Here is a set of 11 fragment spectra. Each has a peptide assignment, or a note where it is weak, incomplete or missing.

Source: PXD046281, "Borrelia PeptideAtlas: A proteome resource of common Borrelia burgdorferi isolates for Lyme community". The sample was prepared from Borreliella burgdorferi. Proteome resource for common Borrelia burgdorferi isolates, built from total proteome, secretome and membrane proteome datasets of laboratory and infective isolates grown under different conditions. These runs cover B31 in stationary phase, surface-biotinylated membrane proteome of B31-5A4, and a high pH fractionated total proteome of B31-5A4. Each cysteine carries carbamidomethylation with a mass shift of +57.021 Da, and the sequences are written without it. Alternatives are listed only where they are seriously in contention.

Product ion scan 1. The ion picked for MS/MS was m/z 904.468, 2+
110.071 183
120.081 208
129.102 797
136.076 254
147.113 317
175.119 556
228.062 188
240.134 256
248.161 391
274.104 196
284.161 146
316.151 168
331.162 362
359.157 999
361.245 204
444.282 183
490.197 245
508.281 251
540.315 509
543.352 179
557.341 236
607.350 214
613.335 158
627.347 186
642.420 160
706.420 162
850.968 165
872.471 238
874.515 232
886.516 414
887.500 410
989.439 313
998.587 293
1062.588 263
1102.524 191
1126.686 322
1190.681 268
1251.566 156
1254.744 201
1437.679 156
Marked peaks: 147.113 -> y(1) +K, 248.161 -> y(2) +T, 361.245 -> y(3) +L, 508.281 -> y(4) +M[Oxidation], 607.350 -> y(5) +V, 706.420 -> y(6) +V, 1062.588 -> y(9) +ENI, 1190.681 -> y(10) +K, 129.102 -> y(1)-18, 444.282 -> y(4)-64, 543.352 -> y(5)-64, 642.420 -> y(6)-64, 998.587 -> y(9)-64, 1126.686 -> y(10)-64, 872.471 -> precursor-64(2+)
Call: [Acetyl]-SDLMQ[Deamidated]KENIVVM[Oxidation]LTK, probability 0.45 / [Acetyl]-SDLMQKENIVVM[Oxidation]LTK at M+1, probability 0.40

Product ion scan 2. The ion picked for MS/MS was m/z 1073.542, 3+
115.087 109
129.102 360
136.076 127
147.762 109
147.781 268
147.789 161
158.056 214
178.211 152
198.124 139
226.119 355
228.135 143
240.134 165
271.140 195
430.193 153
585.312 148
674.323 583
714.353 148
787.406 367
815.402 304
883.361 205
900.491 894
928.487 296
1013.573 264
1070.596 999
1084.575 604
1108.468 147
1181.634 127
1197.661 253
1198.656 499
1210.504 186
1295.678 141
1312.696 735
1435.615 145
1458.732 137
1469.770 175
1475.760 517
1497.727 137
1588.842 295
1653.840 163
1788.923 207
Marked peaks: -
Call: unidentified

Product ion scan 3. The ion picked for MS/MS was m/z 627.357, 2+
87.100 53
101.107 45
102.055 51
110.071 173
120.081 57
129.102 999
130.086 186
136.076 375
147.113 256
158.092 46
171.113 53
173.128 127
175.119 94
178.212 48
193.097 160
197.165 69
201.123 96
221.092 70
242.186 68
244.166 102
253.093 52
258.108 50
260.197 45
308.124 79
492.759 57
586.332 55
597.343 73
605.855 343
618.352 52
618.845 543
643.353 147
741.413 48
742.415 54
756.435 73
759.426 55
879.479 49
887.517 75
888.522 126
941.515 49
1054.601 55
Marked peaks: -
Call: no peptide assigned

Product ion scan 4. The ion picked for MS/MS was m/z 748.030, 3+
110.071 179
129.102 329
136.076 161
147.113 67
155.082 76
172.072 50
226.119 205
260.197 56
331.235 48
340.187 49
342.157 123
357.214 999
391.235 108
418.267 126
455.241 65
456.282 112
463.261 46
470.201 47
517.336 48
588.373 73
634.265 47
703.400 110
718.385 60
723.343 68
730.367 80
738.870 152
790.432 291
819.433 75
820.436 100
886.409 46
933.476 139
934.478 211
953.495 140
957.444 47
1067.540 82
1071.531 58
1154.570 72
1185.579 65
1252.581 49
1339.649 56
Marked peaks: -
Call: no confident match

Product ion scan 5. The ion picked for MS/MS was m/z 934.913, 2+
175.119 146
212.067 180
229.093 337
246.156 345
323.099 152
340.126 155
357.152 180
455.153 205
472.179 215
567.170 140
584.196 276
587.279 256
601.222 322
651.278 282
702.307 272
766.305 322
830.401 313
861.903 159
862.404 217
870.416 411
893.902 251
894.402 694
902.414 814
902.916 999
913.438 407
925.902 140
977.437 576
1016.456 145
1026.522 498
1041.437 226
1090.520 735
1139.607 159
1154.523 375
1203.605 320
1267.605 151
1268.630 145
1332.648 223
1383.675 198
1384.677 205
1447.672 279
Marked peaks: 175.119 -> y(1) +R, 246.156 -> y(2) +A, 651.278 -> y(5) +M[Oxidation]EE, 766.305 -> y(6) +D, 894.402 -> y(7) +K, 1041.437 -> y(8) +M[Oxidation], 1154.523 -> y(9) +L, 1267.605 -> y(10) +I, 229.093 -> b(2) +NN, 357.152 -> b(3) +Q, 472.179 -> b(4) +D, 601.222 -> b(5) +E, 587.279 -> y(5)-64, 702.307 -> y(6)-64, 830.401 -> y(7)-64, 977.437 -> y(8)-64, 1090.520 -> y(9)-64, 1203.605 -> y(10)-64, 1332.648 -> y(11)-64, 1447.672 -> y(12)-64, 212.067 -> b(2)-17, 340.126 -> b(3)-17, 455.153 -> b(4)-17, 584.196 -> b(5)-17, 902.414 -> precursor-64(2+), 925.902 -> precursor-17(2+), 902.916 -> precursor-64(2+)+i
Call: NNQDEILM[Oxidation]KDM[Oxidation]EEAR at M+1, probability 0.99

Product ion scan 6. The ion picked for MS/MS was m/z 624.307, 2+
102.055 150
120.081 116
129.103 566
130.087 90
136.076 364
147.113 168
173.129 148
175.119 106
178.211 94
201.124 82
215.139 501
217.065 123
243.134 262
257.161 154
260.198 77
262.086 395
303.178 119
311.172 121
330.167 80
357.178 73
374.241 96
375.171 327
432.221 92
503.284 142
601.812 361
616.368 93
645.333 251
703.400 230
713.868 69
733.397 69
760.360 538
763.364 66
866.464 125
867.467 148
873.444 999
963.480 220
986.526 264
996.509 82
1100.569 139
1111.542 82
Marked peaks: -
Call: not identified

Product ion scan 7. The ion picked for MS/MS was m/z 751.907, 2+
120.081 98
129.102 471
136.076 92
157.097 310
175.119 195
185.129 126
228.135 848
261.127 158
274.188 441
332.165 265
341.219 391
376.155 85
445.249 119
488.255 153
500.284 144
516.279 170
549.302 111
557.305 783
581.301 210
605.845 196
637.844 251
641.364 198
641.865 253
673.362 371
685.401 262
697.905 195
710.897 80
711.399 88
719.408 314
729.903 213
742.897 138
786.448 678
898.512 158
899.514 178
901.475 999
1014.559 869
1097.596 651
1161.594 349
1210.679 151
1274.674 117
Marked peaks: 175.119 -> y(1) +R, 274.188 -> y(2) +V, 500.284 -> y(4) +PE, 557.305 -> y(5) +G, 685.401 -> y(6) +K, 786.448 -> y(7) +T, 901.475 -> y(8) +D, 1014.559 -> y(9) +I, 1161.594 -> y(10) +M[Oxidation], 581.301 -> y(10)(2+), 1274.674 -> y(11) +L, 637.844 -> y(11)(2+), 673.362 -> y(12)(2+) +A, 1097.596 -> y(10)-64, 549.302 -> y(10)-64(2+), 1210.679 -> y(11)-64, 605.845 -> y(11)-64(2+), 641.364 -> y(12)-64(2+), 185.129 -> internal AL, 261.127 -> internal LM[Oxidation], 332.165 -> internal ALM[Oxidation], 376.155 -> internal M[Oxidation]ID, 445.249 -> internal ALM[Oxidation]I, 641.865 -> y(12)-64(2+)+i
Call: [Acetyl]-IALM[Oxidation]IDTKGPEVR at M+2, probability 0.90

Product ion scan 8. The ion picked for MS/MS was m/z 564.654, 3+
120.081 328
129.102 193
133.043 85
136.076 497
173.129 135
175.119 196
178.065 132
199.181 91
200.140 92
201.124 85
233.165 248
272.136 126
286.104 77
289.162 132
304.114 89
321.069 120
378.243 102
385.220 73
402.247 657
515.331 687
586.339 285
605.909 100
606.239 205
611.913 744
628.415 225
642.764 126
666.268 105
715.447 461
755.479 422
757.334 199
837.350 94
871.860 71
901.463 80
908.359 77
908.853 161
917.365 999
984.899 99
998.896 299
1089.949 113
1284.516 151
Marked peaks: -
Call: no peptide assigned

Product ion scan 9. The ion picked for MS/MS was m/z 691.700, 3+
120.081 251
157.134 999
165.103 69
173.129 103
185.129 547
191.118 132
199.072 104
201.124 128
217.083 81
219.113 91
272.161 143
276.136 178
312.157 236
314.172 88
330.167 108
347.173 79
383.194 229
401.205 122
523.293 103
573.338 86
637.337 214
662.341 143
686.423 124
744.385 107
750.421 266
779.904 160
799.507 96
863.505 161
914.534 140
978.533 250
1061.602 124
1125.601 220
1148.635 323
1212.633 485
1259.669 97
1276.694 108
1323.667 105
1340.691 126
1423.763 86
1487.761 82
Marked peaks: 523.293 -> y(4), 637.337 -> y(5) +N, 750.421 -> y(6) +L, 863.505 -> y(7) +I, 978.533 -> y(8) +D, 1125.601 -> y(9) +F, 1212.633 -> y(10) +S, 1340.691 -> y(11) +Q, 1487.761 -> y(12) +F, 744.385 -> y(12)(2+), 779.904 -> y(13)(2+) +A, 185.129 -> b(2) +AL, 314.172 -> b(3) +E, 401.205 -> b(4) +S, 573.338 -> y(5)-64, 686.423 -> y(6)-64, 799.507 -> y(7)-64, 914.534 -> y(8)-64, 1061.602 -> y(9)-64, 1148.635 -> y(10)-64, 1276.694 -> y(11)-64, 1323.667 -> y(11)-17, 662.341 -> y(11)-17(2+), 1423.763 -> y(12)-64, 383.194 -> b(4)-18, 157.134 -> a(2), 173.129 -> internal SI-28, 191.118 -> internal AF-28, 199.072 -> internal ES-18, 201.124 -> internal SI, 217.083 -> internal ES, 219.113 -> internal AF, 272.161 -> internal SIA, 276.136 -> internal FQ, 312.157 -> internal LES-18, 330.167 -> internal LES, 347.173 -> internal AFQ, 120.081 -> Imm-F
Call: ALESIAFQSFDILNTM[Oxidation]KK at M+1, probability 0.99

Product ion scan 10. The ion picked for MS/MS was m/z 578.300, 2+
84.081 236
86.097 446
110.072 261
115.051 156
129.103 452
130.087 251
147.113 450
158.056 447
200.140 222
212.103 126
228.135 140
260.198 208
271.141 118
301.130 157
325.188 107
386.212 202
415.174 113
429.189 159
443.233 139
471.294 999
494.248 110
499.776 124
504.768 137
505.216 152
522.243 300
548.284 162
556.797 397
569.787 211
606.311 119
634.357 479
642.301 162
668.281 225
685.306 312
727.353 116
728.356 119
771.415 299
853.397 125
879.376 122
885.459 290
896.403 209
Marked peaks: 147.113 -> y(1) +K, 260.198 -> y(2) +L, 471.294 -> y(4) +PN, 634.357 -> y(5) +Y, 771.415 -> y(6) +H, 386.212 -> y(6)(2+), 885.459 -> y(7) +N, 443.233 -> y(7)(2+), 499.776 -> y(8)(2+) +L, 129.103 -> y(1)-18, 130.087 -> y(1)-17, 569.787 -> precursor-17(2+), 200.140 -> internal LN-28, 212.103 -> internal PN, 228.135 -> internal LN, 301.130 -> internal HY, 325.188 -> internal PNL, 415.174 -> internal NHY, 84.081 -> Imm-K-17, 86.097 -> Imm-L/I, 110.072 -> Imm-H
Call: [Acetyl]-N[Deamidated]LNHYPNLK, probability 0.85

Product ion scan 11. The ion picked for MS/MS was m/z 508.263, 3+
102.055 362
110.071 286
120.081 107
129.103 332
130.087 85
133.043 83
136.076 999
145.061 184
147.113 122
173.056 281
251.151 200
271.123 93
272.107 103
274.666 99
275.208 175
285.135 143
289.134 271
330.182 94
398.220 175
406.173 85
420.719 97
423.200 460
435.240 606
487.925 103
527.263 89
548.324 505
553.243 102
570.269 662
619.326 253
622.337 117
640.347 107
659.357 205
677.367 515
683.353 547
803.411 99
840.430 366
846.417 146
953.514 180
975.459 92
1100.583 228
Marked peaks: 147.113 -> y(1) +K, 275.208 -> y(2) +K, 435.240 -> y(3) +C, 548.324 -> y(4) +I, 274.666 -> y(4)(2+), 677.367 -> y(5) +E, 840.430 -> y(6) +Y, 420.719 -> y(6)(2+), 953.514 -> y(7) +L, 1100.583 -> y(8) +F, 619.326 -> y(9)(2+) +H, 129.103 -> y(1)-18, 130.087 -> y(1)-17, 659.357 -> y(5)-18, 330.182 -> y(5)-18(2+), 251.151 -> internal LH, 285.135 -> internal HF, 289.134 -> internal CK, 398.220 -> internal LHF, 102.055 -> Imm-E, 110.071 -> Imm-H, 120.081 -> Imm-F, 133.043 -> Imm-C(cam), 136.076 -> Imm-Y
Call: [Acetyl]-ELHFLYEICKK at M+1, probability 0.99